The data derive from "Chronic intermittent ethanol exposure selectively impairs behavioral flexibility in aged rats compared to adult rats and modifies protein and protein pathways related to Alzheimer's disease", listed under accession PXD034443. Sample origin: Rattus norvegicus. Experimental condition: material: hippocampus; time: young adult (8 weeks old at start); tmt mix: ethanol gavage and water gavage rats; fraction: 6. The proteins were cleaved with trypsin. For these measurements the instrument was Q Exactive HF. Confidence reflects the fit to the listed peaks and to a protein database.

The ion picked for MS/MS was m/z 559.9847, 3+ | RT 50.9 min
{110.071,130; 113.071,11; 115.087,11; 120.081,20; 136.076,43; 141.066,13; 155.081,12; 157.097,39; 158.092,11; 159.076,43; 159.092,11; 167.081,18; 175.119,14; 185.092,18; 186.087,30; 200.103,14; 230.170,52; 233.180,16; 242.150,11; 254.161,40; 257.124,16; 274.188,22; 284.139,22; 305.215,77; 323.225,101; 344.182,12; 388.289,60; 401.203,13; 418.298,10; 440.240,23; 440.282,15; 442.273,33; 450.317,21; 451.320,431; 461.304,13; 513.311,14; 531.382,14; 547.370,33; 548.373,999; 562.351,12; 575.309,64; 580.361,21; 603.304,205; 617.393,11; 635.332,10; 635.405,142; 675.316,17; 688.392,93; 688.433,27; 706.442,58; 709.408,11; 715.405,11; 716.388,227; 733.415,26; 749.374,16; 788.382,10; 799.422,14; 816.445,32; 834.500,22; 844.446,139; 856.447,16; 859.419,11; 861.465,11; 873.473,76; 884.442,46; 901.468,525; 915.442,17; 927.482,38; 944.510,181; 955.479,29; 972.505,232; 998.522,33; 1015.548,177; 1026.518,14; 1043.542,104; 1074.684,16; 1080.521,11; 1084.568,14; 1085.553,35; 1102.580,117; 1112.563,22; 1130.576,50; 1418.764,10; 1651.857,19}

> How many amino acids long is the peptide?
Number of residues: 12.

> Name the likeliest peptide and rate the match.
RPWYIQGAASPK(tmtpro) - confident, 99%

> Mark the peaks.
451.320 y1
548.373 y2
635.405 y3
706.442 y4
834.500 y6
254.161 b2
440.240 b3
603.304 b4
716.388 b5
844.446 b6
901.468 b7
972.505 b8
1043.542 b9
1130.576 b10
617.393 y3-18
688.433 y4-18
884.442 b7-17
955.479 b8-17
1026.518 b9-17
1112.563 b10-18
575.309 a4
688.392 a5
873.473 a7
944.510 a8
1015.548 a9
1102.580 a10
141.066 AS-18 internal
157.097 SP-28 internal
158.092 QG-28 internal
159.076 AS internal
167.081 SP-18 internal
185.092 SP internal
186.087 QG internal
200.103 GAA internal
242.150 IQ internal
257.124 QGA internal
284.139 PW internal
136.076 imm(Y)
159.092 imm(W)
305.215 tag ion